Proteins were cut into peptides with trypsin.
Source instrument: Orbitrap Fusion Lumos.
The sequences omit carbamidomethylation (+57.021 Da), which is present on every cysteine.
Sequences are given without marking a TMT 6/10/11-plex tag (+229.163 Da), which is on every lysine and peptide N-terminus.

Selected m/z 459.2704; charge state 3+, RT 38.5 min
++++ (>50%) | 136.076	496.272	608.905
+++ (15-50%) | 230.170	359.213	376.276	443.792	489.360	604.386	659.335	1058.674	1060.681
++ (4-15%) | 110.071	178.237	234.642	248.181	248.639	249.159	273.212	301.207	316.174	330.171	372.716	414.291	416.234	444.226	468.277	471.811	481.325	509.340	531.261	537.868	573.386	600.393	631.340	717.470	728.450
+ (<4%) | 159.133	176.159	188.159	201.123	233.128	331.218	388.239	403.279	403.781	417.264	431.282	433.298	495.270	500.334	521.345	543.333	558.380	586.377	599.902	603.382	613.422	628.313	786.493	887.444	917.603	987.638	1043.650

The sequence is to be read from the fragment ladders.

Precursor record: m/z 459.2704 | charge 3+ | neutral mass 1374.789 Da.

Start at 19.018 (water plus a proton) and follow the y series from the C-terminus:
y1 376.276: +357.258 = K(+229.16)
y2 489.360: +113.084 = L/I
y3 604.386: +115.026 = D
y4 717.470: +113.084 = L/I
Taking the last y ion from MH+ leaves 658.33 = a stretch of undetermined residues

The b-ion series, read from the N-terminus, with a start of 1.007 (one proton):
b1 359.213: +358.206 = a gap consistent with E, after taking off the terminal +229.16
b2 496.272: +137.059 = H
b3 659.335: +163.063 = Y
b5 887.444: +228.109 = maybe D + L/I, or E + V, or M + P; order not shown
Subtracting water and the last b ion from MH+: 470.34 = maybe K(+229.16) + L/I; order not shown

The steps fix <358.206>HYLDLK, where a mass stands for residues that they leave open. Read L as L or I.

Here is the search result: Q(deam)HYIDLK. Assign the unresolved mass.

Gap 358.206 -> (tmt)-Q(deam) (358.206)
Peptide mass: 1374.791 Da (calculated).

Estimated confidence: near certain, 99%
Fragment assignments:
y1+ 376.276
y2+ 489.360
y3+ 604.386
y4+ 717.470
b1+ 359.213
b2+ 496.272
b2++ 248.639
b3+ 659.335
b3++ 330.171
b5+ 887.444
b5++ 444.226
y3-H2O+ 586.377
a1+ 331.218
a2+ 468.277
a3+ 631.340
immonium H 110.071
immonium Y 136.076
whole tag 230.170